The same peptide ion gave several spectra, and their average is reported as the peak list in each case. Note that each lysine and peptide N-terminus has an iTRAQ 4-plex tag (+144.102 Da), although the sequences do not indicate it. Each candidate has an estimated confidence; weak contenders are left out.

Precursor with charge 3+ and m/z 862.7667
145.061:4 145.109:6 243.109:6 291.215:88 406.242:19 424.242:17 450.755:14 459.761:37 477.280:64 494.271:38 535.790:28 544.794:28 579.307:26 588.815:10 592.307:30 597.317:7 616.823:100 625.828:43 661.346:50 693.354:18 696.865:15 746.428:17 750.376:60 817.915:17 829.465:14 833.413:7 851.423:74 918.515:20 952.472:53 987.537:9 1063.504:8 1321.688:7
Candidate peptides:
* KEEATASTSGAANQTTGTDADK - secure, 99%
Mods: only the fixed ones | Chemical formula: C96[13C]9H176N29[15N]3O43 | Calculated mass: 2585.2782 Da | Bond coverage: 15 of 21 | Stretches of unproven order: K1-A4, S7-S9, N13-Q14
Assignments:
145.06,internal SG
145.11,tag ion
243.11,internal NQ
291.22,y1
406.24,y2
424.24,b5 2+
450.76,b6-H2O 2+
459.76,b6 2+
477.28,y3
494.27,b7-H2O 2+
544.79,b8-H2O 2+
592.31,y4
597.32,b9 2+
616.82,b10-H2O 2+
625.83,b10 2+
661.35,b11 2+
693.35,y5
696.87,b12 2+
746.43,b4
750.38,y6
817.92,b14 2+
829.47,b5-H2O
833.41,y7-H2O
851.42,y7
918.52,b6
952.47,y8
987.54,b7-H2O
1063.50,y9-NH3
1321.69,b11

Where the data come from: The biological source of the sample is Plasmodium falciparum. Fragmentation | HCD.